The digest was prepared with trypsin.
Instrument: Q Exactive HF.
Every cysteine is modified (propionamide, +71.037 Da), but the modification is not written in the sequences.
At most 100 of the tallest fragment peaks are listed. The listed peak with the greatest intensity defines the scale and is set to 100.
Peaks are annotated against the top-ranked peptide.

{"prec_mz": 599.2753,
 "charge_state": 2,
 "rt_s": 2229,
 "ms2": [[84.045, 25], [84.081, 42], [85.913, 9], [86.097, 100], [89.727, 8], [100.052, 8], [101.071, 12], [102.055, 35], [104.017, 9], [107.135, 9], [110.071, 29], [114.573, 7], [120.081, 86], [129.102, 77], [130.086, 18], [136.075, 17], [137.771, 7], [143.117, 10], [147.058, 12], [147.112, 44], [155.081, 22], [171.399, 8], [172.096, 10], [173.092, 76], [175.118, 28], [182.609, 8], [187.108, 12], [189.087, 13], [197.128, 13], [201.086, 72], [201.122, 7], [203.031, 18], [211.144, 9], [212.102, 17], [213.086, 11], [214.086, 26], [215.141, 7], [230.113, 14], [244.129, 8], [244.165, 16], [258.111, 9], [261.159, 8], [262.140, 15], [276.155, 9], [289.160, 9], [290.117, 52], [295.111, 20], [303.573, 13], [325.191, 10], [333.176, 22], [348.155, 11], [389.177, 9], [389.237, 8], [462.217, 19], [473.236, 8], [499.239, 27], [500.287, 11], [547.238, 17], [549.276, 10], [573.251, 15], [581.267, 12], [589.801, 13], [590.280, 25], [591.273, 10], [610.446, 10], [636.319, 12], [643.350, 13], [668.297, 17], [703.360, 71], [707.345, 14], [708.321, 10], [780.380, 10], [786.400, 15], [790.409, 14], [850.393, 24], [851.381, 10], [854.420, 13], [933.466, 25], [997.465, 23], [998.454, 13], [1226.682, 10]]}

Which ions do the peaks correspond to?
y1	147.112
y2	262.140
y3	333.176
y4	462.217
y5	590.280
y6	703.360
y7	850.393
y8	997.465
y8^2	499.239
b2	201.086
b3	348.155
y1-H2O	129.102
y1-NH3	130.086
y2-H2O	244.129
y5-NH3	573.251
y7-CH4SO	786.400
y8-CH4SO	933.466
a2	173.092
FM(ox) internal	295.111
immonium E-H2O	84.045
immonium K-NH3	84.081
immonium L/I	86.097
immonium Q	101.071
immonium E	102.055
immonium F	120.081

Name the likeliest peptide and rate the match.
AEFM(ox)LQEADK (99%)

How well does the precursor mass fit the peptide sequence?
Error -1.9 ppm vs. calculated m/z 599.2764.